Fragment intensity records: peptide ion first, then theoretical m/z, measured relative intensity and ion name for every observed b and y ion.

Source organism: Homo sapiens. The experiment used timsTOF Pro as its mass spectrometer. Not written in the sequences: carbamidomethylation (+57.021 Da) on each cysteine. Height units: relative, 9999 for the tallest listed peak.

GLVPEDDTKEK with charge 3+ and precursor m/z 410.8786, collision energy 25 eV
270.181 <3982> [b3] 276.155 <8705> [y2] 404.250 <6386> [y3] 481.227 <9999> [y8^2+] 505.298 <5185> [y4]
620.325 <7035> [y5] 726.330 <4628> [b7] 735.352 <4628> [y6] 864.395 <4074> [y7]

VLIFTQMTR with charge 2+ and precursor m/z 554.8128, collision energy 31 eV
213.160 <1827> [b2] 326.244 <4760> [b3] 407.207 <2452> [y3] 535.266 <2644> [y4] 636.313 <3894> [y5]
783.382 <9950> [y6] 896.466 <9999> [y7] 1009.550 <2549> [y8]

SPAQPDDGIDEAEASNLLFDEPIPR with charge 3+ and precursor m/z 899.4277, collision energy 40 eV
256.129 <9634> [b3] 272.172 <7520> [y2] 384.188 <6694> [b4] 481.241 <4497> [b5] 482.309 <2293> [y4]
493.769 <6969> [y8^2+] 596.267 <7065> [b6] 607.332 <9448> [y10^2+] 611.351 <8718> [y5] 711.294 <7616> [b7]
726.378 <9999> [y6] 873.446 <8808> [y7] 881.400 <3119> [b9] 986.531 <3946> [y8] 996.427 <6329> [b10]
1099.615 <2111> [y9] 1125.469 <1835> [b11] 1196.507 <8718> [b12] 1213.658 <3302> [y10] 1300.690 <3760> [y11]
1325.549 <3853> [b13] 1396.586 <918> [b14] 1597.661 <8993> [b16]

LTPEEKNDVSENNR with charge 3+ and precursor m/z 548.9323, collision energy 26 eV
312.192 <4902> [b3] 403.205 <1896> [y3] 532.247 <9999> [y4] 538.260 <5751> [y9^2+] 602.781 <5883> [y10^2+]
619.279 <7973> [y5] 667.303 <6142> [y11^2+] 715.829 <6537> [y12^2+] 718.348 <5488> [y6] 766.353 <6991> [y13^2+]
833.375 <6337> [y7] 927.442 <3921> [b8] 947.418 <3464> [y8] 1075.513 <3593> [y9] 1333.598 <2744> [y11]

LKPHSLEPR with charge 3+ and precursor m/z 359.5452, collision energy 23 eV
272.172 <9999> [y2] 369.698 <3745> [y6^2+] 418.225 <4421> [y7^2+] 476.298 <1593> [b4] 482.272 <3664> [y8^2+]
514.298 <1633> [y4] 601.330 <2829> [y5] 738.389 <3386> [y6] 835.442 <717> [y7]

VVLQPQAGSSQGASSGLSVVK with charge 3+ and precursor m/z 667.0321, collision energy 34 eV
199.144 <4487> [b2] 312.228 <5073> [b3] 345.250 <3318> [y3] 432.282 <2439> [y4] 440.287 <7270> [b4]
452.759 <1950> [y10^2+] 516.788 <4194> [y11^2+] 537.340 <3269> [b5] 545.366 <3269> [y5] 602.387 <7074> [y6]
665.398 <3366> [b6] 689.419 <4145> [y7] 736.435 <3562> [b7] 776.451 <4194> [y8] 780.405 <2097> [y17^2+]
793.457 <2683> [b8] 844.434 <1268> [y18^2+] 847.488 <2780> [y9] 880.489 <4389> [b9] 904.510 <9999> [y10]
967.521 <1805> [b10] 1032.568 <2341> [y11] 1263.654 <3513> [y14]

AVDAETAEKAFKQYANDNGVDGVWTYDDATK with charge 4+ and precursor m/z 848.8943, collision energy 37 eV
248.160 <4941> [y2] 286.140 <4387> [b3] 319.198 <2451> [y3] 357.177 <2727> [b4] 407.185 <3003> [y7^2+]
434.225 <4030> [y4] 458.225 <3635> [b9^2+] 486.219 <3676> [b5] 500.225 <7944> [y8^2+] 549.251 <5375> [y5]
567.277 <2372> [b11^2+] 587.267 <1462> [b6] 658.304 <3320> [b7] 712.315 <9130> [y6] 713.828 <3755> [y13^2+]
776.886 <6284> [b14^2+] 787.347 <2727> [b8] 812.404 <3122> [b15^2+] 813.362 <9999> [y7] 869.426 <2727> [b16^2+]
915.442 <2095> [b9] 926.939 <3044> [b17^2+] 983.961 <3715> [b18^2+] 986.479 <988> [b10] 999.442 <9804> [y8]
1012.471 <4743> [b19^2+] 1062.006 <3044> [b20^2+] 1098.510 <1897> [y9] 1119.519 <1778> [b21^2+] 1133.547 <4267> [b11]
1148.030 <3398> [b22^2+] 1155.532 <2649> [y10] 1197.564 <1937> [b23^2+] 1239.564 <356> [y22^2+] 1270.559 <1106> [y11]
1389.701 <2292> [b13]

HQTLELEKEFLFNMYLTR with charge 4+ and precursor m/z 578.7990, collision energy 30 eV
276.167 <3139> [y2] 342.181 <5605> [y5^2+] 367.172 <6762> [b3] 389.251 <9999> [y3] 480.257 <3767> [b4]
552.314 <9999> [y4] 554.785 <4589> [b9^2+] 609.299 <7875> [b5] 628.320 <3139> [b10^2+] 683.354 <3767> [y5]
684.862 <6181> [b11^2+] 722.383 <2174> [b6] 731.382 <4443> [y11^2+] 758.396 <2754> [b12^2+] 797.397 <1981> [y6]
851.426 <4057> [b7] 852.445 <2610> [y13^2+] 1108.563 <1787> [b9]